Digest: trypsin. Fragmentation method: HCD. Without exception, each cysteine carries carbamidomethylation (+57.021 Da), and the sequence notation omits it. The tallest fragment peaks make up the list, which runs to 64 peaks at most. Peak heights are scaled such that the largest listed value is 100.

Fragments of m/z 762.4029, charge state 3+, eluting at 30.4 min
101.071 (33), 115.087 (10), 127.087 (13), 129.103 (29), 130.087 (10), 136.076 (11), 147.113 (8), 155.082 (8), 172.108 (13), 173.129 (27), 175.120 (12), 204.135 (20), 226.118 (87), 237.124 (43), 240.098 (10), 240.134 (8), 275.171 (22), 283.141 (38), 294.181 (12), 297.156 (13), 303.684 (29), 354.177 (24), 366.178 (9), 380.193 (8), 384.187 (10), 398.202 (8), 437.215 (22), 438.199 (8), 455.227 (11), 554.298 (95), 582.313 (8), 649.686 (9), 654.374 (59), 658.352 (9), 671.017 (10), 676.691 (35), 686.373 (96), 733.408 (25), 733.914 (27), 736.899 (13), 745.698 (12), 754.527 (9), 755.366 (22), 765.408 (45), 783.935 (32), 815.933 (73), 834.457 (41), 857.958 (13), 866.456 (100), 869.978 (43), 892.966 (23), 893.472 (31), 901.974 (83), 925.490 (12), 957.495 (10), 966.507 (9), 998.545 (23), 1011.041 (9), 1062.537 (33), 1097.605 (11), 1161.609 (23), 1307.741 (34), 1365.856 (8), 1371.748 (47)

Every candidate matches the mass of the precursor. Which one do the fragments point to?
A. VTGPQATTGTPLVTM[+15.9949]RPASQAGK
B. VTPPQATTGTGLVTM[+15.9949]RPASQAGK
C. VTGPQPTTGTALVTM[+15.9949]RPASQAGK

Final answer: A, VTGPQATTGTPLVTM[+15.9949]RPASQAGK. b and y ions matched: 14 for A, 6 for B and 7 for C.

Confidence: confident, 99%
Peak identities:
ion	m/z
Q immonium	101.071
GP-CO internal	127.087
y1-H2O	129.103
y1-NH3	130.087
y1	147.113
GP internal	155.082
a2	173.129
y2	204.135
PQ internal	226.118
y5-NH3++	237.124
b3-H2O	240.134
y3	275.171
GPQ internal	283.141
PQA internal	297.156
GPQA internal	354.177
TGPQ internal	384.187
PQAT internal	398.202
PASQA internal	455.227
b6	554.298
y13-CH4SO++	654.374
y7	658.352
y20+++	676.691
y13++	686.373
y15-CH4SO++	733.408
y15-CH4SO++ iso1	733.914
y14++	736.899
y15++	765.408
y16-CH4SO++	783.935
y16++	815.933
y17-CH4SO++	834.457
y17++	866.456
y18-CH4SO++	869.978
y18-H2O++	892.966
y18-NH3++	893.472
y18++	901.974
y19-NH3++	957.495
y10-CH4SO	998.545
y10	1062.537
y11-CH4SO	1097.605
y11	1161.609
y13-CH4SO	1307.741
y13	1371.748